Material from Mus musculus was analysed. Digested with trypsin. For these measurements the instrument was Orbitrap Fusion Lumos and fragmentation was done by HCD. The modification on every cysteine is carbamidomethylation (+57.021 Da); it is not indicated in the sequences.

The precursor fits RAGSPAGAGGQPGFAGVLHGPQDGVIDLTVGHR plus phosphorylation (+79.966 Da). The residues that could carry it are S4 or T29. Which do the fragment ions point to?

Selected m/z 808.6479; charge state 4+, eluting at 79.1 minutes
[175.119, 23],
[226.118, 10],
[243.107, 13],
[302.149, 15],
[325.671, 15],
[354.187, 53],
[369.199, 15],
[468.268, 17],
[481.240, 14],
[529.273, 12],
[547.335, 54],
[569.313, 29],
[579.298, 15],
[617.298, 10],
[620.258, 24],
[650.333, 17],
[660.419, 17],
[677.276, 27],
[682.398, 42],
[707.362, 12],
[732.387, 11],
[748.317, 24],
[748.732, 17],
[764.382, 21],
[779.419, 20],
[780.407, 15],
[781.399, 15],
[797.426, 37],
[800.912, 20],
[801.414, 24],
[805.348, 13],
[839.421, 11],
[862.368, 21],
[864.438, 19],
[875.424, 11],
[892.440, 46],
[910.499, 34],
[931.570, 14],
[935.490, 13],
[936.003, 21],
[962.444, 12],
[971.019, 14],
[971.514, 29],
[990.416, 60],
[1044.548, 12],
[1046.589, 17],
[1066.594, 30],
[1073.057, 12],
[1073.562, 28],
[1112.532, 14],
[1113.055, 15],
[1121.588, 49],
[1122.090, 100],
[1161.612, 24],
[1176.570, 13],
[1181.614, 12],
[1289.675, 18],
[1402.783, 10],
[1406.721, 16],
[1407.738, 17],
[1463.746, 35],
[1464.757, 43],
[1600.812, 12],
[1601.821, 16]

y6 at 682.398, b11 at 990.416 and y22^2 at 1121.588 will fit S4 but will not fit T29. The answer is S4, corresponding to RAGS(+79.97)PAGAGGQPGFAGVLHGPQDGVIDLTVGHR.

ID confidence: 99%
Peak assignments:
  175.12 y1
  226.12 int(QP)
  243.11 int(GGQ)
  302.15 int(PGF)
  325.67 b8-98^2
  354.19 b4-98
  369.20 y3
  468.27 y4
  529.27 int(PGFAGV)
  569.31 y5
  579.30 b7-98
  620.26 b6
  650.33 b8-98
  677.28 b7
  682.40 y6
  707.36 b9-98
  732.39 y14^2
  748.32 b8
  764.38 b10-98
  779.42 y7-18
  780.41 y7-17
  797.43 y7
  800.91 y15^2
  801.41 y15^2+i
  805.35 b9
  862.37 b10
  864.44 b20-98^2
  892.44 b11-98
  910.50 y8
  935.49 y18^2
  971.02 y19^2
  971.51 y19^2+i
  990.42 b11
  1044.55 y20^2
  1066.59 y10
  1073.06 y21^2
  1073.56 y21^2+i
  1112.53 b25-98^2
  1113.06 y22-17^2
  1121.59 y22^2
  1122.09 y22^2+i
  1181.61 y11
  1406.72 y13
  1463.75 y14
  1464.76 y14+i
  1600.81 y15
  1601.82 y15+i